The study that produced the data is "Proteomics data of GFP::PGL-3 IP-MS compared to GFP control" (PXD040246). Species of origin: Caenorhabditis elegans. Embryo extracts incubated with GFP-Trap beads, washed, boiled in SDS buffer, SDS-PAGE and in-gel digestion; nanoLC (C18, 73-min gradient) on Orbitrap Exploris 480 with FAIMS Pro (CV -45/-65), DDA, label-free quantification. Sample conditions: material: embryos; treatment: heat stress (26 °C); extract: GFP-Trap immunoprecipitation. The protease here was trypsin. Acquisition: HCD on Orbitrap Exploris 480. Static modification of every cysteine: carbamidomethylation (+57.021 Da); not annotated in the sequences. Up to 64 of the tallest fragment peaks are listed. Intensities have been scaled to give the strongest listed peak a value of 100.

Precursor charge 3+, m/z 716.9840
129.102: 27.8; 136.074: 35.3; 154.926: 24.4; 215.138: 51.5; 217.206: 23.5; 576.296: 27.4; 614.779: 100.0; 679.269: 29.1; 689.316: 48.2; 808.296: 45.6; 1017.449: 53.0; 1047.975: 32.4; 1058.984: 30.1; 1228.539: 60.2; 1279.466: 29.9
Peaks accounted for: y6 (689.32) | y9 +DNV (1017.45) | y11 +PN (1228.54) | y11(2+) (614.78) | b6 (679.27) | b7 +E (808.30) | y1-H2O (129.10)
Leading candidate: M(ox)DTSEVELPNDNVNEQGNK - 90%
Modifications: oxidation on M1
Chemical formula: C85H137N25O38S
Precursor mass error: +1.1 ppm
Share of listed intensity explained: 59%
Protein match: Regulator of chromosome condensation (ran-3, Q18211)
Species: Caenorhabditis elegans
Precursor neutral mass: 2147.930 Da